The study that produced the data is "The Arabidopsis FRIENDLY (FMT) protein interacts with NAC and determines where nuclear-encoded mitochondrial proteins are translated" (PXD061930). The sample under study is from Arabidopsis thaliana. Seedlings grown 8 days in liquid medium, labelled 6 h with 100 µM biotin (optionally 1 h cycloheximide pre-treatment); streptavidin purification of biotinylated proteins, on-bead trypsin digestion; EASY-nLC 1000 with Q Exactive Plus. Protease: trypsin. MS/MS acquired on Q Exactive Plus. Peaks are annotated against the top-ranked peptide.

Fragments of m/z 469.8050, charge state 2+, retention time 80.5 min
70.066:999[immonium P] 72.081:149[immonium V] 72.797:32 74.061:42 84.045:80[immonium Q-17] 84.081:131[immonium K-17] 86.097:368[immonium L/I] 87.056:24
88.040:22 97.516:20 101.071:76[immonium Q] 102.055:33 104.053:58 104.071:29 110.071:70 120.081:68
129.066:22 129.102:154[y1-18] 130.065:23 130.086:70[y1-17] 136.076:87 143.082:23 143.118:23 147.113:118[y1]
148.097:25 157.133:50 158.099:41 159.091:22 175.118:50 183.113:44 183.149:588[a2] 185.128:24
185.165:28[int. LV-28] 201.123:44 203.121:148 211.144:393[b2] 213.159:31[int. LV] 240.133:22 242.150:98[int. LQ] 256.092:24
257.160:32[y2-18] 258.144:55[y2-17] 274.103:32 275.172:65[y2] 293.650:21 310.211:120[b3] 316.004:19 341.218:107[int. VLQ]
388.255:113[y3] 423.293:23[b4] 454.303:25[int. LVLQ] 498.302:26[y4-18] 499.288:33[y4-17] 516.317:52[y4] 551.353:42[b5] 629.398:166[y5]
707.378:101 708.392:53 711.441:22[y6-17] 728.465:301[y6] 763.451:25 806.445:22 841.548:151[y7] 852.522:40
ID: PLVLQLQK [0.99]
Mods: none
Molecular formula: C44H79N11O11
Calculated monoisotopic mass: 937.5961 Da
Matched intensity: 77%
Bonds covered: 7 of 7
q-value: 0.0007
Measured neutral mass: 937.595 Da
Order not shown by the fragments: none